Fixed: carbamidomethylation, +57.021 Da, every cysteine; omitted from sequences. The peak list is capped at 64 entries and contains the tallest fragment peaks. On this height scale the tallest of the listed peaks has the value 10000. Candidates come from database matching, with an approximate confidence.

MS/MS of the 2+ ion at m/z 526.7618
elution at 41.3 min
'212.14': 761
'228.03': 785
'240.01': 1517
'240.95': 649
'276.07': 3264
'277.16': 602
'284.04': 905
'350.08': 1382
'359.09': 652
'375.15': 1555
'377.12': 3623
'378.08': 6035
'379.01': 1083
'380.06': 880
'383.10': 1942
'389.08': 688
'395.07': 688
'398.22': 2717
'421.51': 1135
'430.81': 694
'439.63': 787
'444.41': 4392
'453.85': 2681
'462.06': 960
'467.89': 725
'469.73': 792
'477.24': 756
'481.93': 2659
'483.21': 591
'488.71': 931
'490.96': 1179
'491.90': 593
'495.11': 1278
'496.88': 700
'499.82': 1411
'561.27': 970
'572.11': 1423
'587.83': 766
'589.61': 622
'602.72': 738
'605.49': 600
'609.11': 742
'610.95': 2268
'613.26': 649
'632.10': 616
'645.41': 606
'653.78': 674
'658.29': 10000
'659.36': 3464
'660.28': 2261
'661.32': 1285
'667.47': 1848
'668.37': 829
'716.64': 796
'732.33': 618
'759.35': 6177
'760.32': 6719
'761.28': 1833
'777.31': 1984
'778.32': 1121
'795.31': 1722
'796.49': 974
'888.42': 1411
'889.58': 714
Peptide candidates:
1) QEHPWVKE (secure)
Theoretical neutral mass: 1051.5087 Da
Precursor error: +0.3 ppm
Matched intensity: 53%
Bond coverage: 5 of 7
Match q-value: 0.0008
Protein: Probable ATP-citrate synthase subunit 2 (SPAC22A12.16, O13907)
Measured neutral mass: 1051.509 Da
Matched peaks:
276.07  y2
375.15  y3
561.27  y4
658.29  y5
795.31  y6
398.22  y6++
395.07  b3
777.31  b6
240.01  b2-H2O
377.12  b3-H2O
378.08  b3-NH3
759.35  b6-H2O
760.32  b6-NH3
888.42  b7-NH3
379.01  b3-NH3 M+1
659.36  y5 M+1
761.28  b6-NH3 M+1
796.49  y6 M+1
889.58  b7-NH3 M+1

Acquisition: The sample analysed here came from Schizosaccharomyces pombe OY26. Sample details: strain: oy26; material: whole cell lysate; extract: in-gel digest with GluC. Proteins were digested with Glu-C. The mass spectrometer used was LTQ Orbitrap Elite, with CID as the fragmentation method. Fragment m/z values are accurate only to about 0.5.